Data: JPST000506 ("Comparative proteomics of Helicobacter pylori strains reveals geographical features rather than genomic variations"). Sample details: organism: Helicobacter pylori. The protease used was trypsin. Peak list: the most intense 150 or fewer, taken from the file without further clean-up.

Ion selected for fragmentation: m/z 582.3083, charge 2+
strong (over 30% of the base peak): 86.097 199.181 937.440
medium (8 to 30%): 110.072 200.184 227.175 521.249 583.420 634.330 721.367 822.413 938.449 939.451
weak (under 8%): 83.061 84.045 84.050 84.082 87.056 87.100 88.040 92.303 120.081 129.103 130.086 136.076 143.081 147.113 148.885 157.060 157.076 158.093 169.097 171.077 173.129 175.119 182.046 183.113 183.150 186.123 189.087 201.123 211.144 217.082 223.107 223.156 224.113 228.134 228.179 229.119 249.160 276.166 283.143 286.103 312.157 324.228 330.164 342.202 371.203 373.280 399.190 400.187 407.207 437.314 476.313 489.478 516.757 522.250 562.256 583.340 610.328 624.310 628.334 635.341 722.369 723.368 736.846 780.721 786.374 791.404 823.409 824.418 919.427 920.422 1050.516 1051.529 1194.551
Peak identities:
mz,ion
175.119,y1
276.166,y2
407.207,y3
521.249,y4
634.330,y5
721.367,y6
822.413,y7
937.440,y8
1050.516,y9
227.175,b2
342.202,b3
158.093,y1-NH3
919.427,y8-H2O
516.757,y9-H2O++
199.181,a2
171.077,internal TS-H2O
173.129,internal SI-CO
183.113,internal SI-H2O
189.087,internal TS
201.123,internal SI
217.082,internal DT
228.134,internal IN
229.119,internal LD
312.157,internal LDT-H2O
330.164,internal LDT
86.097,immonium L/I
87.056,immonium N
88.040,immonium D
87.100,immonium L/I isotope
200.184,a2 isotope
228.179,b2 isotope
522.250,y4 isotope
722.369,y6 isotope
723.368,y6 2nd isotope
938.449,y8 isotope
939.451,y8 2nd isotope
Possible identities: {"ILDTSINMTR": 0.99}
Modified residues: none | Matched intensity: 76% | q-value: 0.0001 | Observed mass: 1162.602 Da